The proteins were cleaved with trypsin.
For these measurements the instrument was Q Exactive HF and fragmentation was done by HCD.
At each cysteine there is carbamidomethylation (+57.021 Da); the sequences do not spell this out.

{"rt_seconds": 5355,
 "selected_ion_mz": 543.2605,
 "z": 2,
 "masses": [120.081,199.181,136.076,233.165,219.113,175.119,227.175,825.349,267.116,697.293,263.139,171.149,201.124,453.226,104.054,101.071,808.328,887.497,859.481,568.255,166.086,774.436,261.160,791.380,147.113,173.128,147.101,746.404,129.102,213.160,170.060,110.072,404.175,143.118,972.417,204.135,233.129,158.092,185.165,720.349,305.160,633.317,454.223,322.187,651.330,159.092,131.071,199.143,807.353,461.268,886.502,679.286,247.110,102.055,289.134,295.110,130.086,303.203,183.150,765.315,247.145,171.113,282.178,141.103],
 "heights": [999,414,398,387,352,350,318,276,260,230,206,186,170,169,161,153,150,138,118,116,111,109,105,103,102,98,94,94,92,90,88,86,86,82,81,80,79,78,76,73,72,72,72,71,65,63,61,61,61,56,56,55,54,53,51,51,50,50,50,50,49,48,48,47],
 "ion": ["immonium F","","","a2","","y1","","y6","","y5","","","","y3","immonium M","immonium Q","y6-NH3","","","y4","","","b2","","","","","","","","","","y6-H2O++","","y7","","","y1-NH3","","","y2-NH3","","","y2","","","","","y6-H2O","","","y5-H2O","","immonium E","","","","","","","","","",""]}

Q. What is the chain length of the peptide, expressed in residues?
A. A total of 8 residues.

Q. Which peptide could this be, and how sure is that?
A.
  LFQEDMFR, 0.99
Probably mixed in: IILLGDSAVGK [z=2] - 147.11 (y1), 204.14 (y2), 227.18 (b2), 303.20 (y3), 461.27 (y5), 633.32 (y7), 746.40 (y8), 859.48 (y9)